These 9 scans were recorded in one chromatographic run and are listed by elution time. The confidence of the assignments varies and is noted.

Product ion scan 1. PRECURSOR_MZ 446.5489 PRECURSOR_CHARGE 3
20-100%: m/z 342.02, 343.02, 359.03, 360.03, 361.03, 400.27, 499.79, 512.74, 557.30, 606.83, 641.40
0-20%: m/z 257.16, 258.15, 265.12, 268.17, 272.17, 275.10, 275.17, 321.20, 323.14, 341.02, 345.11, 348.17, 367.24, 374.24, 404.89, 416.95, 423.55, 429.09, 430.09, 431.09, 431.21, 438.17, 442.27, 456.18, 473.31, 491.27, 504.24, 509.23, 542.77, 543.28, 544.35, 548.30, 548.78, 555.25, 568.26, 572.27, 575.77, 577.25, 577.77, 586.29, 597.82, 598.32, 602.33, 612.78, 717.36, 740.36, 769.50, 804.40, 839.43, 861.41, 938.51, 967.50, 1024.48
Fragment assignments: 861.41 -> y9; 431.21 -> y9^2+; 1024.48 -> y10 +Y; 512.74 -> y10^2+
ID: ELAYTGGDVDAAR
Reliability: 60%
Other candidates: none found

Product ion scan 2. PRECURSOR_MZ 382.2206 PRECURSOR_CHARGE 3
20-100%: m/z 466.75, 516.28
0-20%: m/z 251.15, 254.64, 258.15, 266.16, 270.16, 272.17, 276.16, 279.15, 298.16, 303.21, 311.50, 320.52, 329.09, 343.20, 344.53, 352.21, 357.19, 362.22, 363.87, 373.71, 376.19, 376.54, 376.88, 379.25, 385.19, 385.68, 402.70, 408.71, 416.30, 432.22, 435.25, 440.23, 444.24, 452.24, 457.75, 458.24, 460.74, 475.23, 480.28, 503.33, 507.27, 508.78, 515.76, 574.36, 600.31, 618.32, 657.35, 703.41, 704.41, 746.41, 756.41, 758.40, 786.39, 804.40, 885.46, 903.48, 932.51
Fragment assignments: 276.16 -> y2 +EK; 618.32 -> y5 +RGE; 746.41 -> y6 +K; 373.71 -> y6^2+; 466.75 -> y7^2+ +W; 516.28 -> y8^2+ +V; 344.53 -> y8^3+; 258.15 -> y2-18; 600.31 -> y5-18; 457.75 -> y7-18^2+; 458.24 -> y7-17^2+; 507.27 -> y8-18^2+; 362.22 -> b6-17^2+; 376.54 -> precursor-17^3+
ID: LVWKRGEEK
Reliability: 99%
Other candidates: none found
Calculated mass: 1143.6400 Da
Likely also present: KHIVQGC(cam)EASLKR (4+), giving 266.16 -> b2; 303.21 -> y2; 379.25 -> b3; 416.30 -> y3; 503.33 -> y4; 574.36 -> y5; 703.41 -> y6

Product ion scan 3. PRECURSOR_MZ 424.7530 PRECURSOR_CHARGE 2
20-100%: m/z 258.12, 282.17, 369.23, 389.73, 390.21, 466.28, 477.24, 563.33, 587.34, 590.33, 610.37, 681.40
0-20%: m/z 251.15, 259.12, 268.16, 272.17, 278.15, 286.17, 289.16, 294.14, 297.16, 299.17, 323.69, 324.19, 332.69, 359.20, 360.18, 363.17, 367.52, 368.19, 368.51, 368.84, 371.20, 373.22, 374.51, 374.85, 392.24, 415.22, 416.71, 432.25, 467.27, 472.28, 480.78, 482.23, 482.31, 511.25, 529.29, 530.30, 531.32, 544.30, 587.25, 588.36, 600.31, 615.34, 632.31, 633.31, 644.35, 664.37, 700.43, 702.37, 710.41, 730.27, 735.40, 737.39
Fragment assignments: 272.17 -> y2 +PR; 369.23 -> y3 +P; 466.28 -> y4 +P; 563.33 -> y5 +P; 282.17 -> y5^2+; 664.37 -> y6 +T; 332.69 -> y6^2+; 286.17 -> b3 +LAT; 323.69 -> y6-18^2+; 324.19 -> y6-17^2+; 359.20 -> y7-18^2+; 268.16 -> b3-18
ID: LATPPPPR
Reliability: 95%
Other candidates: none found
Calculated mass: 847.4916 Da

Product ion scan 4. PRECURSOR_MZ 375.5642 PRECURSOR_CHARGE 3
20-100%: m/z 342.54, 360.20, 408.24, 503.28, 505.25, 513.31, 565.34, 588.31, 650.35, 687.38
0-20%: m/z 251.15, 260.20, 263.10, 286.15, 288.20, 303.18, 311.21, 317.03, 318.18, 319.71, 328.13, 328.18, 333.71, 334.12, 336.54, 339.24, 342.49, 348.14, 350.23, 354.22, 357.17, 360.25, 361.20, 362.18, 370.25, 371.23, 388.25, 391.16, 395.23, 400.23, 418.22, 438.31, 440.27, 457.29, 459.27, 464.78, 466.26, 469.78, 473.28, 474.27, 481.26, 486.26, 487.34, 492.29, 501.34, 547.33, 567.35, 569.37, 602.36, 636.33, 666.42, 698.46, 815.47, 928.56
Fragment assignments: 303.18 -> y3 +AGR; 360.20 -> y4 +G; 459.27 -> y5 +V; 588.31 -> y6 +E; 687.38 -> y7 +V; 815.47 -> y8 +K; 408.24 -> y8^2+; 928.56 -> y9 +L; 464.78 -> y9^2+; 513.31 -> y10^2+ +P; 342.54 -> y10^3+; 438.31 -> b4; 666.42 -> b6 +VE; 333.71 -> b6^2+; 286.15 -> y3-17; 339.24 -> PLK internal; 357.17 -> EVGA internal; 567.35 -> PLKVE internal
ID: VPLKVEVGAGR
Reliability: 99%
Other candidates: none found
Calculated mass: 1123.6713 Da

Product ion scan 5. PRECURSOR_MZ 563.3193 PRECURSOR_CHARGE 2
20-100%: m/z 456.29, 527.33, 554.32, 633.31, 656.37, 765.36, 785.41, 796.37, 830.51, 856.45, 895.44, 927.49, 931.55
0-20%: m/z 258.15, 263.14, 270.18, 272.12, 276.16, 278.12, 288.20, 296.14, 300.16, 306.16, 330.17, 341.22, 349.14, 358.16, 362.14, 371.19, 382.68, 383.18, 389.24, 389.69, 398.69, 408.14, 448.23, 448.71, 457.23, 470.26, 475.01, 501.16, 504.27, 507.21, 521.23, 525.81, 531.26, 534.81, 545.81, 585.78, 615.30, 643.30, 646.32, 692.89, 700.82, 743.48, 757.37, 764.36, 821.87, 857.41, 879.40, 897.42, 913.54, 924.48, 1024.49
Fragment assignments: 288.20 -> y2 +LR; 456.29 -> y4 +PA; 527.33 -> y5 +A; 656.37 -> y6 +E; 785.41 -> y7 +E; 856.45 -> y8 +A; 927.49 -> y9 +A; 270.18 -> b3 +VVA; 341.22 -> b4 +A; 470.26 -> b5 +E; 272.12 -> AAE internal; 371.19 -> VAAE internal
ID: VVAAEEAPALR
Reliability: 99%
Other candidates: none found
Calculated mass: 1124.6190 Da
Likely also present: TEVYEDLEK (2+), giving 276.16 -> y2; 330.17 -> b3; 389.24 -> y3; 633.31 -> y5; 796.37 -> y6; 895.44 -> y7

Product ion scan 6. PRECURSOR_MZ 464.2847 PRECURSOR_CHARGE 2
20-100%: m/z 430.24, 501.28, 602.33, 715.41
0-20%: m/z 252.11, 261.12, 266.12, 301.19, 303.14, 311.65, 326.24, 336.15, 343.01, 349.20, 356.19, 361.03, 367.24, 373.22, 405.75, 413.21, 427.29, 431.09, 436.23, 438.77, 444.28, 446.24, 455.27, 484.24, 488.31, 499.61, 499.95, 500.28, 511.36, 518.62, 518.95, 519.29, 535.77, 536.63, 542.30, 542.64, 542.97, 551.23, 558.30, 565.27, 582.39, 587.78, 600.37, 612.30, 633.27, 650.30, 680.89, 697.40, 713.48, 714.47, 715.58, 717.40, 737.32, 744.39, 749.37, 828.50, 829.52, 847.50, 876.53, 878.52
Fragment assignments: 373.22 -> y3 +PTR; 430.24 -> y4 +G; 501.28 -> y5 +A; 602.33 -> y6 +T; 715.41 -> y7 +L; 828.50 -> y8 +L; 326.24 -> b3 +VLL; 427.29 -> b4 +T; 356.19 -> y3-17; 413.21 -> y4-17; 697.40 -> y7-18; 349.20 -> y7-18^2+; 405.75 -> y8-18^2+
ID: VLLTAGPTR
Reliability: 99%
Other candidates: none found
Calculated mass: 926.5549 Da

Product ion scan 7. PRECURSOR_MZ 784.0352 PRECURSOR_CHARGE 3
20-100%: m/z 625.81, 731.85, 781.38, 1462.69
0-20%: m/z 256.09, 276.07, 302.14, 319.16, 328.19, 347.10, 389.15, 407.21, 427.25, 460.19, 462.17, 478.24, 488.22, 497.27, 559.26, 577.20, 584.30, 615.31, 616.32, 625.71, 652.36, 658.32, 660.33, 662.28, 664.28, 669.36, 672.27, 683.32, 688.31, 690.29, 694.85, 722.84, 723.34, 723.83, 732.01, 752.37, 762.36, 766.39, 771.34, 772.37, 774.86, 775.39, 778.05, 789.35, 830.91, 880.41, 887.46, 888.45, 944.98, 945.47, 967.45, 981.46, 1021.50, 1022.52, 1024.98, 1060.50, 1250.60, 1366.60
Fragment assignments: 407.21 -> y3 +TMR; 478.24 -> y4 +A; 615.31 -> y5 +H; 752.37 -> y6 +H; 880.41 -> y7 +Q; 967.45 -> y8 +S; 1250.60 -> y11 +PSV; 625.81 -> y11^2+; 683.32 -> y12^2+ +D; 1462.69 -> y13 +P; 731.85 -> y13^2+; 781.38 -> y14^2+ +V; 830.91 -> y15^2+ +V; 887.46 -> y16^2+ +L; 944.98 -> y17^2+ +D; 1024.98 -> y18^2+ +C(cam); 1060.50 -> y19^2+ +A; 302.14 -> b3 +TEA; 462.17 -> b4 +C(cam); 577.20 -> b5 +D; 690.29 -> b6 +L; 789.35 -> b7 +V; 722.84 -> y13-18^2+; 723.34 -> y13-17^2+; 772.37 -> y14-18^2+; 672.27 -> b6-18; 771.34 -> b7-18; 662.28 -> a6; 276.07 -> C(cam)D internal; 328.19 -> DLV internal; 347.10 -> AC(cam)D internal; 389.15 -> C(cam)DL internal; 460.19 -> AC(cam)DL internal; 488.22 -> C(cam)DLV internal; 945.47 -> y17^2+ isotope
ID: TEAC(cam)DLVVPDPSVSQHHATMR
Reliability: 99%
Other candidates: none found
Calculated mass: 2349.0842 Da

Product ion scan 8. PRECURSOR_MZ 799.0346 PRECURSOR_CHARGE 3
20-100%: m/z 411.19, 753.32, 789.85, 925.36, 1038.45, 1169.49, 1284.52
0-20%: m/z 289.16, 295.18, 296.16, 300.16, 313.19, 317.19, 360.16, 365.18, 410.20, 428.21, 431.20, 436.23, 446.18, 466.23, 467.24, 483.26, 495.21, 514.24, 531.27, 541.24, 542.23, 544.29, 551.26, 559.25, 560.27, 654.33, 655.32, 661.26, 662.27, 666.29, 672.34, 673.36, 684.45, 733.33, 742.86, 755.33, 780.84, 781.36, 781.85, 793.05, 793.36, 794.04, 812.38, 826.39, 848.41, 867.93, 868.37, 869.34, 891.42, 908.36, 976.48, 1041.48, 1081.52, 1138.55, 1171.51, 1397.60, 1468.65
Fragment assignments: 317.19 -> y3 +AAR; 560.27 -> y5 +QD; 673.36 -> y6 +L; 867.93 -> y15^2+; 661.26 -> b5; 495.21 -> b8^2+ +GRD; 733.33 -> b12^2+; 1041.48 -> y9-18; 793.36 -> precursor-17^3+
ID: REEMDGRDFSLEQELQDAAR
Reliability: 90%
Other candidates: none found
Calculated mass: 2394.0870 Da
Likely also present: QALDMLGDSDDFNR (2+), giving 289.16 -> y2; 313.19 -> b3; 428.21 -> b4; 436.23 -> y3; 551.26 -> y4; 559.25 -> b5; 753.32 -> y6; 925.36 -> y8; 1038.45 -> y9; 1169.49 -> y10; 1284.52 -> y11; 1397.60 -> y12; 1468.65 -> y13

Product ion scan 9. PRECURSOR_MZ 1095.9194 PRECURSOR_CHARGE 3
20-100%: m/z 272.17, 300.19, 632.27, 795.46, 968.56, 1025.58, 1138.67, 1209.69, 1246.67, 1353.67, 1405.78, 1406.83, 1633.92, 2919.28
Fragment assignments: 272.17 -> y2 +PR; 968.56 -> y9; 1025.58 -> y10 +G; 1138.67 -> y11 +I; 1209.69 -> y12 +A; 1633.92 -> y16; 300.19 -> b3 +SLV; 795.46 -> b8; 1353.67 -> b14
ID: SLVAPVEVPADSTSPTTPMPVAIGGVVQALEPR
Reliability: 90%
Other candidates: none found
Calculated mass: 3284.7326 Da

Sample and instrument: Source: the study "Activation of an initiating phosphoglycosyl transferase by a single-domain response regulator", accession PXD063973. The biological source of the sample is Myxococcus xanthus DK 1622. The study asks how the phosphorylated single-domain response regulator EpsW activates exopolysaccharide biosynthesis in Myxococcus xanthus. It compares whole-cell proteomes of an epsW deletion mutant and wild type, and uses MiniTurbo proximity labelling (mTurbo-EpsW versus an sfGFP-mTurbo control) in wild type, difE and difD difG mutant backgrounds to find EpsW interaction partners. Digestion was done with trypsin. The instrument was Orbitrap Exploris 480, and the fragmentation method was HCD.